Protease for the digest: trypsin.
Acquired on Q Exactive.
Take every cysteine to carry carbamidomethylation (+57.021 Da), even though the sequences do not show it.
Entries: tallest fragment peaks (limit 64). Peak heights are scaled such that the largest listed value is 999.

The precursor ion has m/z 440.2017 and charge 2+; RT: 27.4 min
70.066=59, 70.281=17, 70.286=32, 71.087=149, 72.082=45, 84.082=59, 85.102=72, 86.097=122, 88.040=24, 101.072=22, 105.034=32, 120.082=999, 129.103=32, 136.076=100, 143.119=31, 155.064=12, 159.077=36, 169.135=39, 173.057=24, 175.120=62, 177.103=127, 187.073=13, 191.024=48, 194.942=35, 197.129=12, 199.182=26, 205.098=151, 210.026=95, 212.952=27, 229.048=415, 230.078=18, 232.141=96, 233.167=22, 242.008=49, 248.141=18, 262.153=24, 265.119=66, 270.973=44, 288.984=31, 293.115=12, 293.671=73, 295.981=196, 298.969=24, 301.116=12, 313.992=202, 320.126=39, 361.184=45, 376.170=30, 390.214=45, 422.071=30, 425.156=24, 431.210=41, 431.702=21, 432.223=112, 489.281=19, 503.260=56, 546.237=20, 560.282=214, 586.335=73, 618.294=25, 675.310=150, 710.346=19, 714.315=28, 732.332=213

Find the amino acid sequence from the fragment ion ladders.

Precursor (2+) at m/z 440.2017: neutral mass 878.389 Da.

Reading the y ions from the C-terminus, with water plus a proton (19.018) as the start:
y1 175.120: +156.102 = R
y2 232.141: +57.021 = G
y3 361.184: +129.043 = E
y4 432.223: +71.039 = A
y5 503.260: +71.037 = A
y6 560.282: +57.022 = G
y7 675.310: +115.028 = D
y8 732.332: +57.022 = G
Spacing between the final y ion and MH+: 147.06 = F

b ions in order from the N-terminus, measured from a proton (1.007):
b2 205.098: +204.091 = a gap, perhaps F + G
b3 320.126: +115.028 = D

The matched peptide reads FGDGAAEGR and has a calculated mass of 878.388 Da.

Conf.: very strong, 99%
Matched peaks:
175.120: y1
232.141: y2
361.184: y3
432.223: y4
503.260: y5
560.282: y6
675.310: y7
732.332: y8
205.098: b2
320.126: b3
714.315: y8-H2O
177.103: a2
159.077: int(EG-CO)
173.057: int(GD)
187.073: int(EG)
230.078: int(GDG)
301.116: int(GDGA)
88.040: imm D
120.082: imm F